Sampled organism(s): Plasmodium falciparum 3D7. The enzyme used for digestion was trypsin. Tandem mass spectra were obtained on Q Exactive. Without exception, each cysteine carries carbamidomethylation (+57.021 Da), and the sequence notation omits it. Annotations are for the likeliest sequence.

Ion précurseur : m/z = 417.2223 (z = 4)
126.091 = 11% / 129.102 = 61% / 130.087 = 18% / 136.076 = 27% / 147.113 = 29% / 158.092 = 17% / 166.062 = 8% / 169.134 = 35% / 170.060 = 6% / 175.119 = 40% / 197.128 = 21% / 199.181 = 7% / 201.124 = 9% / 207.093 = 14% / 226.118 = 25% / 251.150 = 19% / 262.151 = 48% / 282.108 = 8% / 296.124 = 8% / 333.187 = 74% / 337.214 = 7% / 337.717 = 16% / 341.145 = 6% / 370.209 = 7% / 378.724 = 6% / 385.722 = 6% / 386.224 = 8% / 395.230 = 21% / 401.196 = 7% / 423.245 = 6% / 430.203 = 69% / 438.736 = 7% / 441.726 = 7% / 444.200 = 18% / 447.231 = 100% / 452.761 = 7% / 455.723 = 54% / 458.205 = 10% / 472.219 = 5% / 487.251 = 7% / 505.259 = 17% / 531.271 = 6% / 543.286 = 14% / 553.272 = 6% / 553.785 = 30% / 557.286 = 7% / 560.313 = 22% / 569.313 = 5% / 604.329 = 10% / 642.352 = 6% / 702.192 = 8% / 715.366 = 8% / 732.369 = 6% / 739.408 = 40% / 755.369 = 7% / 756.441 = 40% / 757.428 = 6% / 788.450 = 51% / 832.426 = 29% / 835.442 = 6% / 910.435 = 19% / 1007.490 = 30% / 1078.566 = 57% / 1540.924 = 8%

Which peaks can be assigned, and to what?
175.119 y1+, 262.151 y2+, 333.187 y3+, 447.231 y4+, 560.313 y5+, 756.441 y7+, 378.724 y7++, 472.219 b4+, 910.435 b8+, 455.723 b8++, 1007.490 b9+, 553.785 b10++, 158.092 y1-NH3+, 430.203 y4-NH3+, 543.286 y5-NH3+, 642.352 y6-NH3+, 739.408 y7-NH3+, 370.209 y7-NH3++, 438.736 y8-NH3++, 341.145 b3-NH3+, 755.369 b7-H2O+, 169.134 internal PV-CO, 197.128 internal PV, 201.124 internal SI, 251.150 internal IH

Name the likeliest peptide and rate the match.
NDKNTSIHPVINASR (confident)

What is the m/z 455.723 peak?
That's b8++ at m/z 455.723, in other words the first 8 residues (NDKNTSIH), charge 2+.

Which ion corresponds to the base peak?
The peak at m/z 447.231 comes from y4+, that is, the last 4 residues (NASR), charge 1+.

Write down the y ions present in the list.
y1, y2, y3, y4, y5 and y7.

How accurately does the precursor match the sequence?
Taking 417.2221 as the calculated m/z, the error equals +0.4 ppm.